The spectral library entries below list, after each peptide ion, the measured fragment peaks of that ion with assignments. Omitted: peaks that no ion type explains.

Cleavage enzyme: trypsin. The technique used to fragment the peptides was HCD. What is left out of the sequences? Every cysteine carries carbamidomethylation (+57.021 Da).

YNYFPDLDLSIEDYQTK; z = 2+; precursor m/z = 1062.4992
213.0876 5.7 int. PD
248.1614 5.8 y2
250.1193 7.2 a2
261.0880 8.3 b2-NH3
278.1142 100.0 b2
326.1719 4.1 int. PDL
358.2083 2.8 y3-H2O
359.1950 3.9 y3-NH3
413.1805 2.9 a3
425.1812 4.1 int. NYF
441.1807 42.7 b3
539.2881 10.3 y4
554.2819 6.8 int. PDLDL
641.3171 3.0 int. PDLDLS
654.3091 7.6 y5
768.8688 4.1 y13 2+
769.3751 4.4 y13 2+ 13C
783.3546 13.4 y6
896.4424 7.5 y7
983.4675 15.2 y8
1096.5563 17.1 y9
1211.5867 9.8 y10
1324.6587 6.5 y11
1518.7539 5.0 y13-H2O
1536.7418 56.6 y13
1683.8114 6.6 y14
Confidence: confident, 99%

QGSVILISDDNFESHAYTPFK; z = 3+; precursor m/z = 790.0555
168.0770 13.3 b2-H2O
169.0608 17.3 b2-NH3
173.1282 21.0 int. IS-CO
185.1651 11.9 int. VI-CO
186.0875 40.5 b2
199.1807 72.7 int. IL-CO
201.1234 18.8 int. IS
213.1602 18.5 int. VI
227.1757 40.7 int. IL
245.1284 22.9 a3
249.1231 47.6 int. FE-CO
255.1098 32.4 b3-H2O
273.1194 31.8 b3
277.1188 78.4 int. FE
294.1832 15.1 y2
344.1958 13.5 a4
354.1782 33.9 b4-H2O
355.1615 76.6 b4-NH3
372.1897 16.1 b4
391.2362 100.0 y3
467.2634 20.7 b5-H2O
468.2442 55.9 b5-NH3
492.2838 39.5 y4
580.3464 25.4 b6-H2O
581.3341 15.6 b6-NH3
655.3481 18.8 y5
670.8172 21.9 y11 2+
693.4279 12.9 b7-H2O
726.3806 34.3 y6
728.3306 15.1 y12 2+
784.0539 28.0 p-H2O 3+
785.8445 12.9 y13 2+
786.3497 16.2 y13 2+ 13C
829.3602 66.1 y14 2+
863.4423 30.0 y7
885.9092 46.1 y15 2+
942.4504 37.2 y16 2+
950.4700 60.1 y8
998.9743 17.0 y17 2+
1079.5164 33.3 y9
1124.5525 14.1 b11-H2O
1226.5869 18.8 y10
1657.7228 52.2 y14
Confidence: confident, 99%